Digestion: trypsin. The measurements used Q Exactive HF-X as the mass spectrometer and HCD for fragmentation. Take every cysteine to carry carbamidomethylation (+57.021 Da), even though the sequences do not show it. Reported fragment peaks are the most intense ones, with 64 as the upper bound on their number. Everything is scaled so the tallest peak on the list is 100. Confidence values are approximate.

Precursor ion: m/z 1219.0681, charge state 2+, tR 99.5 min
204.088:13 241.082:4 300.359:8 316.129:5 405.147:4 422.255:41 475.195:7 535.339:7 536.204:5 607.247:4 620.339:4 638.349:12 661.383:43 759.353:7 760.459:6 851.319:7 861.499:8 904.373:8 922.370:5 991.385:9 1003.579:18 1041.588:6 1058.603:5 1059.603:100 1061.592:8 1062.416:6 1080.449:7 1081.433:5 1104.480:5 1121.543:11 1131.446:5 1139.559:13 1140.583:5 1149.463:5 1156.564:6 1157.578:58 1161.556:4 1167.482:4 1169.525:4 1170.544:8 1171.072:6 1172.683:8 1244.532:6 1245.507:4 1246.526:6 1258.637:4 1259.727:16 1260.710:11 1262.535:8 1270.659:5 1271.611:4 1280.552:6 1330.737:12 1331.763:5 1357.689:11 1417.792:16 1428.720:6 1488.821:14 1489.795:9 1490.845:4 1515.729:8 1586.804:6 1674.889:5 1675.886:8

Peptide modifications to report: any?
Yes, the peptide carries oxidation on M5, phosphorylation on S18 and a SILAC label on K23.

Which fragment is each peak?
y11-98 = 1059.603; y11 = 1157.578; y7-98 = 661.383; y4 = 422.255; y13-98 = 1259.727; y15-98 = 1417.792; y16-98 = 1488.821; y11-18 = 1139.559; y14-98 = 1330.737; y13 = 1357.689; b9-18 = 991.385; y9-98 = 861.499; b12-18 = 1262.535; y12-98 = 1172.683; y18-98 isotope = 1675.886; b7 = 851.319; b10 = 1080.449; y7 = 759.353; y5 = 535.339; y16 = 1586.804; y14 = 1428.720; b12 = 1280.552; b10-18 = 1062.416; y8-98 = 760.459; b8 = 922.370; b11-18 = 1149.463; y18-98 = 1674.889; b2 = 316.129; y12 = 1270.659; b11 = 1167.482; int. M[+15.9949]GEA = 405.147

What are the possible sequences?
WETTM[+15.9949]GEASASIPTTVGS[+79.9663]LPSSK[+4.0251] - secure, 99%